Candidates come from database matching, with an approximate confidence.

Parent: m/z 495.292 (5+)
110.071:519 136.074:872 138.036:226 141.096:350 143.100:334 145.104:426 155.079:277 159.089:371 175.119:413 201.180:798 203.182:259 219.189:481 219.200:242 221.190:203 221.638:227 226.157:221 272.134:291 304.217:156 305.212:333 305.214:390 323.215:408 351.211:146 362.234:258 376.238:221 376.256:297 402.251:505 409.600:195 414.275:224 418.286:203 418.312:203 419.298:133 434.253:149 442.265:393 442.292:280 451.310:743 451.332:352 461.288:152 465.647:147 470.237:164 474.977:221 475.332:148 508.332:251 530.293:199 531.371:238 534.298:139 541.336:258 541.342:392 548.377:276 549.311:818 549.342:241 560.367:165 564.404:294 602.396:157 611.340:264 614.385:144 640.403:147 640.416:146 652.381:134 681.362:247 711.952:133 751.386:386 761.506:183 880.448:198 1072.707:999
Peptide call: [iTRAQ8plex]-HVVK[iTRAQ8plex]PGPVVAEAMFLNR [0.99]
Mods: an iTRAQ 8-plex tag on the N-terminus and an iTRAQ 8-plex tag on K4; Calculated mass: 2471.4296 Da; Intensity explained: 33%; Precursor neutral mass: 2471.424 Da; Order not shown by the fragments: P5-G6, P7-V8, V9-A10, A12-M13, L15-N16
Matched peaks: 1072.71 b4, 549.31 y4, 110.07 Imm-H, 402.25 y3, 175.12 y1, 442.27 b1, 541.34 b2, 751.39 y6, 305.21 tag ion, 272.13 y2-NH3, 221.64 b1(2+), 414.28 a1, 474.98 b8(3+), 880.45 y7, 409.60 b6(3+), 640.40 b3, 711.95 b8(2+)

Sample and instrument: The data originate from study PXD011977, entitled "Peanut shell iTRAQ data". Sample source (organism): Arachis hypogaea. Experimental condition: run type: fraction series; material: shell; extract: high-pH reversed-phase peptide fraction; itraq channels: mixed treatment conditions. Digested with trypsin. Data acquired on TripleTOF 5600.